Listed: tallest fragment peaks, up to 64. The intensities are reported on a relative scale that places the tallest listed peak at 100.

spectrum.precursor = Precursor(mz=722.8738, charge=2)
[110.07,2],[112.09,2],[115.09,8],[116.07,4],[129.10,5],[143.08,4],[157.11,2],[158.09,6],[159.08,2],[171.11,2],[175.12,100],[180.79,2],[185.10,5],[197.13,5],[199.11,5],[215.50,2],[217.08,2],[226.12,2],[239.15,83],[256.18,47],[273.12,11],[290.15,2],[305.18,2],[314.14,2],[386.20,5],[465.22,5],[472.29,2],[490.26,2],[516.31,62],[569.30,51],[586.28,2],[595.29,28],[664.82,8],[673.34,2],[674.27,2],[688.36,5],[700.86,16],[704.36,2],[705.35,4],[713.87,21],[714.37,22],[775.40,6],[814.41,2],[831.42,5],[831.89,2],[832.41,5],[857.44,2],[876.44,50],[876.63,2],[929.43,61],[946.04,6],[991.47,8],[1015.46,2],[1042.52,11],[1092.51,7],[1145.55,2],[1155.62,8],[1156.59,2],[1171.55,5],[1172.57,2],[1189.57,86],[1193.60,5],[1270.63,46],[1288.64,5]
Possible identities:
1. VRPTDTSGDLLDR [0.99]
Modified residues: none
Molecular formula: C59H101N19O23
Theoretical neutral mass: 1443.7318 Da
Error: +0.9 ppm
Intensity explained: 86%
Bond coverage: 12 of 12
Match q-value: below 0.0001
Observed mass: 1443.733 Da
Peaks accounted for:
[110.07,2] ?,[112.09,2] immonium R-NH3,[115.09,8] ?,[116.07,4] ?,[129.10,5] ?,[143.08,4] ?,[157.11,2] y1-H2O,[158.09,6] y1-NH3,[159.08,2] ?,[171.11,2] internal-PT-CO,[175.12,100] y1,[180.79,2] ?,[185.10,5] ?,[197.13,5] ?,[199.11,5] internal-PT,[215.50,2] ?,[217.08,2] internal-TD,[226.12,2] ?,[239.15,83] b2-NH3,[256.18,47] b2,[273.12,11] y2-NH3,[290.15,2] y2,[305.18,2] ?,[314.14,2] internal-PTD,[386.20,5] y3-NH3,[465.22,5] b9(2+),[472.29,2] ?,[490.26,2] ?,[516.31,62] y4,[569.30,51] b5,[586.28,2] y11-H2O(2+),[595.29,28] y11(2+),[664.82,8] y12-NH3(2+),[673.34,2] y12(2+),[674.27,2] ?,[688.36,5] y6,[700.86,16] ?,[704.36,2] ?,[705.35,4] ?,[713.87,21] p-H2O(2+),[714.37,22] p-NH3(2+),[775.40,6] y7,[814.41,2] b8,[831.42,5] ?,[831.89,2] ?,[832.41,5] ?,[857.44,2] ?,[876.44,50] y8,[876.63,2] ?,[929.43,61] b9,[946.04,6] ?,[991.47,8] y9,[1015.46,2] ?,[1042.52,11] b10,[1092.51,7] y10,[1145.55,2] ?,[1155.62,8] ?,[1156.59,2] ?,[1171.55,5] ?,[1172.57,2] ?,[1189.57,86] y11,[1193.60,5] ?,[1270.63,46] b12,[1288.64,5] ?

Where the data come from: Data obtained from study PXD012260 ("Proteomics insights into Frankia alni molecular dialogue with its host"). Species sampled: Frankia alni ACN14a. Digested with trypsin. Spectrometer: Q Exactive.